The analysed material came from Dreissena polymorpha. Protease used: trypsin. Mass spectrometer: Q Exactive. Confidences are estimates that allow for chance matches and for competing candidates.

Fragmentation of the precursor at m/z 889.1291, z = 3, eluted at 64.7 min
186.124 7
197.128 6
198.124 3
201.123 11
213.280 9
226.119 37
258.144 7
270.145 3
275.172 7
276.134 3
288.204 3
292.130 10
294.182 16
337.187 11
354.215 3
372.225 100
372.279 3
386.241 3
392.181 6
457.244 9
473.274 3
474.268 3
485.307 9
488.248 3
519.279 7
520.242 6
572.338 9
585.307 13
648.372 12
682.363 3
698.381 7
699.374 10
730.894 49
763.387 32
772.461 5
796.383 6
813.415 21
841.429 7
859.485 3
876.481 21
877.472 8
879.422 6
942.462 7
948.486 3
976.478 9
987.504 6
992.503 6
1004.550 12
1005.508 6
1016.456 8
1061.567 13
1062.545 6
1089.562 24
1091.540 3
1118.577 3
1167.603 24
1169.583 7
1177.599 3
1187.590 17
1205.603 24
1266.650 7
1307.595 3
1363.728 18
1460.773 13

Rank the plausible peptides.
GKVTSVSLSSDGSPPVYQIDYLPQK
Probability: 99%

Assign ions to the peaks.
  372.225 y(3)+
  730.894 y(12)++
  226.119 internal PQ
  763.387 y(6)+
  1205.603 b(13)+
  1167.603 y(9)+
  876.481 y(7)+
  1363.728 y(11)+
  1187.590 b(13)-H2O+
  294.182 internal PPV
  1460.773 y(12)+
  585.307 internal PPVYQ
  1061.567 b(11)+
  1004.550 y(8)+
  648.372 y(5)+
  201.123 internal VT
  292.130 internal YQ
  485.307 y(4)+
  457.244 internal PPVY
  572.338 b(6)+
  275.172 y(2)+
  1266.650 y(10)+
  258.144 y(2)-NH3+
  186.124 b(2)+
  520.242 internal YQID
  987.504 y(8)-NH3+
  197.128 internal PV
  392.181 internal IDY
  772.461 b(8)+
  198.124 internal PQ-CO
  473.274 b(5)+
  354.215 y(3)-H2O+
  1177.599 a(13)+
  488.248 internal PVYQ
  386.241 b(4)+
  682.363 y(11)++
  859.485 b(9)+
  1118.577 b(12)+

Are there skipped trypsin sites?
Number missed: 1, directly after K2.

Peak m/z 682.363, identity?
For m/z 682.363, the assignment is y(11)++: the last 11 residues (PVYQIDYLPQK), charge 2+.

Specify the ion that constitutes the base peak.
The peak at m/z 372.225 comes from y(3)+, that is, the last 3 residues (PQK), charge 1+.